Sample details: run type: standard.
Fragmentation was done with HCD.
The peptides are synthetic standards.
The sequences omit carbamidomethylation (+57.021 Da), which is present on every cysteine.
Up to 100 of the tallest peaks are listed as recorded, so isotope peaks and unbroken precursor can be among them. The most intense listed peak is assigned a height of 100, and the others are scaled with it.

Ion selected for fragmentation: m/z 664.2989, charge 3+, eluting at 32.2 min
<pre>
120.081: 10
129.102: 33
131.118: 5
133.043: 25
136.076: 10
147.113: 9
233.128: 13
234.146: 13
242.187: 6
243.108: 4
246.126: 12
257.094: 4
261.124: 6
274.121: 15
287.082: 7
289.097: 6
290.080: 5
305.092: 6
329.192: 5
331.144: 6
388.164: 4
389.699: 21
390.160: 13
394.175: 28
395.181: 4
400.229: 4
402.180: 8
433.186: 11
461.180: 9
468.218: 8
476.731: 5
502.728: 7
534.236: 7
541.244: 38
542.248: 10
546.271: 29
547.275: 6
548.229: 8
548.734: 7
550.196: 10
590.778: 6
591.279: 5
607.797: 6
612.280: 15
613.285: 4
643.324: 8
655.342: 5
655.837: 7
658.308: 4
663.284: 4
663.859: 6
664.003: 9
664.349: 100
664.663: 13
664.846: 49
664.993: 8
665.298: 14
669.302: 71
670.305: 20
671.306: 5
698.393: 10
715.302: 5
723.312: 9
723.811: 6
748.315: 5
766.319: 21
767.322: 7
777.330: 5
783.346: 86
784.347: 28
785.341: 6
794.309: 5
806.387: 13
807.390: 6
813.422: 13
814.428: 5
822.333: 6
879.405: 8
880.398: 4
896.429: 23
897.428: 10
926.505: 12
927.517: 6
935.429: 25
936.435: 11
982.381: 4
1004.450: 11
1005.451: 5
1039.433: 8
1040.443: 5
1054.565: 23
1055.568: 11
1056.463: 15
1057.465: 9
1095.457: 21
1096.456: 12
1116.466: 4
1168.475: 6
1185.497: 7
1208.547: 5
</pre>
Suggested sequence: IKGSCPYECLNGAFCSK
Confidence in the match: 0.99
Modifications: only the fixed ones
Chemical formula: C84H131N23O27S3
Calculated monoisotopic mass: 1989.8747 Da
Matched intensity: 63%
Bond coverage: 13 of 16
Order taken from the database: I1-K2, G3-C5
Fragment assignments: y1 147.113, y2 234.146, y3 394.175, y4 541.244, y5 612.280, y6 669.302, y7 783.346, y8 896.429, y9 1056.463, y10 1185.497, y12^2+ 723.312, b2 242.187, b5 546.271, b6 643.324, b7 806.387, b8 935.429, b8^2+ 468.218, b9 1095.457, b9^2+ 548.229, b10 1208.547, y1-H2O 129.102, y7-NH3 766.319, y8-NH3 879.405, y9-NH3 1039.433, y10-NH3 1168.475, internal PY-CO 233.128, internal NGA 243.108, internal CL-CO 246.126, internal PY 261.124, internal CL 274.121, internal GSC-H2O 287.082, internal EC 290.080, internal GSC 305.092, internal CLN 388.164, internal KGSC 433.186, internal CPYE 550.196, internal PYECL 663.284, immonium F 120.081, immonium C(cam) 133.043, immonium Y 136.076, y3 isotope 395.181, y4 isotope 542.248, b5 isotope 547.275, b9^2+ isotope 548.734, y5 isotope 613.285, y6 isotope 670.305, y6 2nd isotope 671.306, y12^2+ isotope 723.811, y7-NH3 isotope 767.322, y7 isotope 784.347, b7 isotope 807.390, y8 isotope 897.428, b8 isotope 936.435, y9-NH3 isotope 1040.443, y9 isotope 1057.465, b9 isotope 1096.456